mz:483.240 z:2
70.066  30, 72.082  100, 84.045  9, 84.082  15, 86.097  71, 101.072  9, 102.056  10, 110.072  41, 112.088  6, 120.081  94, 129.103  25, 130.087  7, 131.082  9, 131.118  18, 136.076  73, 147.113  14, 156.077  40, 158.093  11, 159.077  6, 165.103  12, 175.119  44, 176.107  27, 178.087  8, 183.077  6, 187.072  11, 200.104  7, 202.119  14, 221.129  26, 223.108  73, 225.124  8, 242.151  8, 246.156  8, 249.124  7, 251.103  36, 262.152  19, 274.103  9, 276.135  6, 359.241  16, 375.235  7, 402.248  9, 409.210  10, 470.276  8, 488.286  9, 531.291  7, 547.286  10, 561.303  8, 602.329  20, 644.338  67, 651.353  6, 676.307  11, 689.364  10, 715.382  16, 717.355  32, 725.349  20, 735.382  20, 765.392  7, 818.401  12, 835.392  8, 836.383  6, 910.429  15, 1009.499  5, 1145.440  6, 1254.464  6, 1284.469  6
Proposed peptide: FTDAEVQR
Estimated confidence: 0.99
Mods: none; Chemical formula: C41H64N12O15; Cleavages seen: 6 of 7; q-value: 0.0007; Protein match: Iron-sulfur cluster biogenesis chaperone, mitochondrial (SMACR_03781, A0A8S8ZHR6); Observed mass: 964.465 Da; Residues whose order the peaks leave open: V6-Q7
Explained peaks:
m/z 72.082: immonium V
m/z 84.045: immonium E-H2O
m/z 101.072: immonium Q
m/z 102.056: immonium E
m/z 112.088: immonium R-NH3
m/z 120.081: immonium F
m/z 158.093: y(1)-NH3
m/z 175.119: y(1)
m/z 221.129: a(2)
m/z 249.124: b(2)
m/z 402.248: y(3)
m/z 531.291: y(4)
m/z 602.329: y(5)
m/z 717.355: y(6)
m/z 818.401: y(7)

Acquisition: In terms of species, the sample is from Sordaria macrospora. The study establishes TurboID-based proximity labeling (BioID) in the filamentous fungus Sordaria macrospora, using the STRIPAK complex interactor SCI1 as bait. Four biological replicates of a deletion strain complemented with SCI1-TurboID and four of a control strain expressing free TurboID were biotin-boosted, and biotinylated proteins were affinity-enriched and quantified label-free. Recorded for this sample: material: mycelium; medium: Sordaria Westergaard's medium with 50 nM biotin and 40 mg/L arginine; time: 4 days growth; treatment: biotin boost 10 µM, 30 min; extract: biotin affinity purification (Strep-Tactin). Protease: trypsin. Instrument for these spectra: Q Exactive HF. Fragment m/z values are singly charged equivalents where a charge could be assigned, and as recorded otherwise.